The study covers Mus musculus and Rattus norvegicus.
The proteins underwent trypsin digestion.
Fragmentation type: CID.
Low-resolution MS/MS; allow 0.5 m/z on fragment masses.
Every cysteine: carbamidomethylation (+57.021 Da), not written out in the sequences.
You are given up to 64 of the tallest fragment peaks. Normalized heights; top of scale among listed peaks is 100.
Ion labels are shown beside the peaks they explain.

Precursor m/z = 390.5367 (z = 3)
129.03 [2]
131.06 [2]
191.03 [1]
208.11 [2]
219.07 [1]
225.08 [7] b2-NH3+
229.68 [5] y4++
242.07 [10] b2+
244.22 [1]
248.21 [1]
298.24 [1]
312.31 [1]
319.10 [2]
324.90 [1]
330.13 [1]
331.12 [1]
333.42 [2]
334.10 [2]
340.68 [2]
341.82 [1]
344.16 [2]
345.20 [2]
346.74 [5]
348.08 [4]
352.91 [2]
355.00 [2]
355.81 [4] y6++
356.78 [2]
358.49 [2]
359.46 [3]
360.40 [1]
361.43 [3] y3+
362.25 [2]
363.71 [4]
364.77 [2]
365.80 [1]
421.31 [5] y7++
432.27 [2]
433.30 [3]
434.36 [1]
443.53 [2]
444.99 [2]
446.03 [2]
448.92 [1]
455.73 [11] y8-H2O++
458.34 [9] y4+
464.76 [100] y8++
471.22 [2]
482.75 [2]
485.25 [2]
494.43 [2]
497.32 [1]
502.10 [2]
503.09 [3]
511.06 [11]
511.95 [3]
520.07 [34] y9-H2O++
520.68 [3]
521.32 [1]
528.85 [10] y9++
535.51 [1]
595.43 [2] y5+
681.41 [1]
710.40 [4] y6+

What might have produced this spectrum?
LQSMDHPLTK, probability 99%

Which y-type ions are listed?
y3, y4, y5, y6, y7, y8 and y9.

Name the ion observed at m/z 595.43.
The ion observed at m/z 595.43 is y5+. It represents the last 5 residues (HPLTK), charge 1+.

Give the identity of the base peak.
m/z 464.76 corresponds to y8++, i.e. the last 8 residues (SMDHPLTK), charge 2+.

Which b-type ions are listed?
b2.